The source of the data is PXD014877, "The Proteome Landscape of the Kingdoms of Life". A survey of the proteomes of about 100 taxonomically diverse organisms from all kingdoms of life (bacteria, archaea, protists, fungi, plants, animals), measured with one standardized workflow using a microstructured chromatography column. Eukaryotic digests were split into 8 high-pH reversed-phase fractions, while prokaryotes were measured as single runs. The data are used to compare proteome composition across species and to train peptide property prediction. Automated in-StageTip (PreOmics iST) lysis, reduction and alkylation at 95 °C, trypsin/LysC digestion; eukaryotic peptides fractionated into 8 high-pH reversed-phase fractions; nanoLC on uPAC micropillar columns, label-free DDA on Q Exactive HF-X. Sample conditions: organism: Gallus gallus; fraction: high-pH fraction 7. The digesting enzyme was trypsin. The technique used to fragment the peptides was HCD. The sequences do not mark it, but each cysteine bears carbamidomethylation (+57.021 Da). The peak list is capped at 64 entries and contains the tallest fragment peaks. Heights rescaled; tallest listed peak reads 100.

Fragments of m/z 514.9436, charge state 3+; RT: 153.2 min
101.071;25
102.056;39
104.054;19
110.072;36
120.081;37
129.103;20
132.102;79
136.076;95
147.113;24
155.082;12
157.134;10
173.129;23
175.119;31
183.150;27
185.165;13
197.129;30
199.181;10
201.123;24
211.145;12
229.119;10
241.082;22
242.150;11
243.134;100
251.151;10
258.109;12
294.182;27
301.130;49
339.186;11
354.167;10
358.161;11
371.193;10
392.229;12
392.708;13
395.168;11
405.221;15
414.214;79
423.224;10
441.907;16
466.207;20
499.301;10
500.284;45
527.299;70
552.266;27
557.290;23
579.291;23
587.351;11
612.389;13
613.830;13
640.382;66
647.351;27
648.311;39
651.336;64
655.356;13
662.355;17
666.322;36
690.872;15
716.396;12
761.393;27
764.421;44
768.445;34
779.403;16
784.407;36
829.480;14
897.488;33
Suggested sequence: AGHEALSIIVEEFK (prob. 0.99)
Chemical formula: C70H111N17O22; Mass error: +0.0 ppm; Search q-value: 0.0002; Source protein: Coiled-coil domain containing 91 (CCDC91, A0A8V0ZMP6); Taxon: Gallus gallus; Residues the ladder does not order: A1-E4
Assignments:
101.071;25 a2
102.056;39 E immonium
104.054;19 ?
110.072;36 H immonium
120.081;37 F immonium
129.103;20 y1-H2O
132.102;79 ?
136.076;95 ?
147.113;24 y1
155.082;12 ?
157.134;10 ?
173.129;23 ?
175.119;31 ?
183.150;27 ?
185.165;13 ?
197.129;30 ?
199.181;10 ?
201.123;24 ?
211.145;12 ?
229.119;10 ?
241.082;22 ?
242.150;11 ?
243.134;100 ?
251.151;10 ?
258.109;12 ?
294.182;27 y2
301.130;49 ?
339.186;11 ?
354.167;10 ?
358.161;11 int VEE
371.193;10 ?
392.229;12 ?
392.708;13 ?
395.168;11 b4
405.221;15 ?
414.214;79 ?
423.224;10 y3
441.907;16 ?
466.207;20 b5
499.301;10 ?
500.284;45 ?
527.299;70 ?
552.266;27 y4
557.290;23 ?
579.291;23 b6
587.351;11 ?
612.389;13 ?
613.830;13 ?
640.382;66 ?
647.351;27 ?
648.311;39 b7-H2O
651.336;64 y5
655.356;13 ?
662.355;17 ?
666.322;36 b7
690.872;15 ?
716.396;12 ?
761.393;27 b8-H2O
764.421;44 y6
768.445;34 ?
779.403;16 b8
784.407;36 ?
829.480;14 ?
897.488;33 ?